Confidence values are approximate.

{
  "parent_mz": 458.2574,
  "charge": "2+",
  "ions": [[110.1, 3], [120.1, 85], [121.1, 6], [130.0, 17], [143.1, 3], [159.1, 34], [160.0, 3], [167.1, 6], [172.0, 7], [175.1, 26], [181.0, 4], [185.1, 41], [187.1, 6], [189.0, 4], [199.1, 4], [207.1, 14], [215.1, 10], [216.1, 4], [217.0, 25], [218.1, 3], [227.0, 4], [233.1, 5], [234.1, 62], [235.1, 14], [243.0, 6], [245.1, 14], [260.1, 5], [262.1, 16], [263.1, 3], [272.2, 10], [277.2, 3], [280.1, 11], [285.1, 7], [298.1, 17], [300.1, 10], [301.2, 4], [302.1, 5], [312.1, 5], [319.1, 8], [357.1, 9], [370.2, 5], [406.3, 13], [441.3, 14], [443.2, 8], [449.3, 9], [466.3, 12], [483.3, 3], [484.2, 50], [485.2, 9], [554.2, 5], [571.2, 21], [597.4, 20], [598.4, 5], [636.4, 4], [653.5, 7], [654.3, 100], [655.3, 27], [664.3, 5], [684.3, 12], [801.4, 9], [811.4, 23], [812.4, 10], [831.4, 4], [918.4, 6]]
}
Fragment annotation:
immonium F	120.1
immonium W	159.1
y1-H2O	167.1
y1	185.1
a2	234.1
b2-NH3	245.1
b2	262.1
y2-H2O	280.1
y2	298.1
b3-NH3	302.1
b3	319.1
precursor-H2O^2	449.3
y3-H2O	466.3
y3	484.2
y3 isotope	485.2
y4	597.4
y4 isotope	598.4
y5-H2O	636.4
y5	654.3
y5 isotope	655.3
y6	801.4
Call: NFGIWLR[+10.0083]
ID confidence: high
Mods: a heavy SILAC label on R7 | Error: +0.1 ppm | Share of listed intensity explained: 60% | Backbone bonds with an ion: 6 of 6 | Protein: Large ribosomal subunit protein eL20 (RPL18A, Q02543) | Position in protein: 77-83 | Precursor neutral mass: 914.500 Da | Residues the ladder does not order: none

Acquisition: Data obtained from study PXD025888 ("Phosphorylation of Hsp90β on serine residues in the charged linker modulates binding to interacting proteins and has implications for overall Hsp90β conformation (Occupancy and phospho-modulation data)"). Sample species: Homo sapiens. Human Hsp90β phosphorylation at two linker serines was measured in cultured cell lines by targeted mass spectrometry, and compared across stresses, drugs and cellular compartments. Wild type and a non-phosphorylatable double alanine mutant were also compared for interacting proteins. Acquired on Orbitrap Fusion. MS2 resolution: low (0.5 m/z tolerance).